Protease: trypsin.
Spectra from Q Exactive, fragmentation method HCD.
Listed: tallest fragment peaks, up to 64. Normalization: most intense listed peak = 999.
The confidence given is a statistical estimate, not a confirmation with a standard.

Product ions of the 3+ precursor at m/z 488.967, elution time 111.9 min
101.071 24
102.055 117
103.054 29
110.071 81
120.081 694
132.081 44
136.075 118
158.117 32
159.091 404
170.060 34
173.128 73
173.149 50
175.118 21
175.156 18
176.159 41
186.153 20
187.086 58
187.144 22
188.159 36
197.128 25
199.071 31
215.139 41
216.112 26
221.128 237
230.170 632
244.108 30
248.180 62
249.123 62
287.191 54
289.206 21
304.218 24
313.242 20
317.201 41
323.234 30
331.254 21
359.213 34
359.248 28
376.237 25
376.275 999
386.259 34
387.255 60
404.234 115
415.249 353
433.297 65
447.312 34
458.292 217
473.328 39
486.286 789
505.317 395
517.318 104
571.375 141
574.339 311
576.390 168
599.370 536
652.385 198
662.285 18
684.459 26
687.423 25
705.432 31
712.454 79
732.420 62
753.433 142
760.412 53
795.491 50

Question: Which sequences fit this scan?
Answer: (tmt)-GQALITFEK(tmt) [99%]

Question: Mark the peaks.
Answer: imm Q 101.071; imm E 102.055; imm F 120.081; internal IT-CO 187.144; internal IT-H2O 197.128; internal IT 215.139; internal TF-CO 221.128; cleaved tag 230.170; internal TF 249.123; b1 287.191; y1-NH3 359.248; y1 376.275; a2 387.255; b2 415.249; a3 458.292; b3 486.286; y2 505.317; a4 571.375; b4 599.370; y3 652.385; a5 684.459; b5 712.454; y4 753.433; b6-H2O 795.491